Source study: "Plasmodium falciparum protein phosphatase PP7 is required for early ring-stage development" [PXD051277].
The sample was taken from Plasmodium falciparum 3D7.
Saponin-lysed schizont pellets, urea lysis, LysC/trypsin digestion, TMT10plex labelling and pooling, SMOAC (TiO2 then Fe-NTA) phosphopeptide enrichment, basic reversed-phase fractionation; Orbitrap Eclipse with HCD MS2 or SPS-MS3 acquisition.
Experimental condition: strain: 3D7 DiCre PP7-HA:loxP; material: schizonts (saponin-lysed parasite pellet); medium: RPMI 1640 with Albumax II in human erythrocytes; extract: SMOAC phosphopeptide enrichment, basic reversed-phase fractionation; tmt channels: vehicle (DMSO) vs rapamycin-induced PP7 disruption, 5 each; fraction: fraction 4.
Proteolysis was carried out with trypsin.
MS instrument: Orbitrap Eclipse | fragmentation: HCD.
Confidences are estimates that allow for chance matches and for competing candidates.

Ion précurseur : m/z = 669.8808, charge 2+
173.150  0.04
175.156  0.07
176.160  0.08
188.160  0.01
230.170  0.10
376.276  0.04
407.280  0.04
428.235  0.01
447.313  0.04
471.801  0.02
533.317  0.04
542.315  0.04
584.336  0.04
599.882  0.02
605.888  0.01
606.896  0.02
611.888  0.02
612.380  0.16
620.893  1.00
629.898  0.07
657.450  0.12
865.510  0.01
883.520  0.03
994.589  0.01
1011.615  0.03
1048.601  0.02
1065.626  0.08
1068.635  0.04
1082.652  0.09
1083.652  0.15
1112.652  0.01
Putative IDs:
1. (+229.16)-S(+79.97)ERPIAK(+229.16) - 99%
PTMs: a TMT 6/10/11-plex tag on the N-terminus, phosphorylation on S1 and a TMT 6/10/11-plex tag on K7
Molecular formula: C50[13C]8H102N13[15N]2O18P
Mass error: -0.3 ppm
Share of listed intensity explained: 58%
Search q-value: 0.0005
Species: Plasmodium falciparum
Precursor neutral mass: 1337.747 Da
Residues whose order the peaks leave open: P4-I5
Assignments: precursor-H3PO4(2+) = 620.893, y4 = 657.450, tag ion = 230.170, y5(2+) = 407.280, b3-H3PO4 = 584.336, y1 = 376.276, y2 = 447.313, y6(2+) = 471.801, b2-H3PO4 = 428.235, b6-H3PO4 = 865.510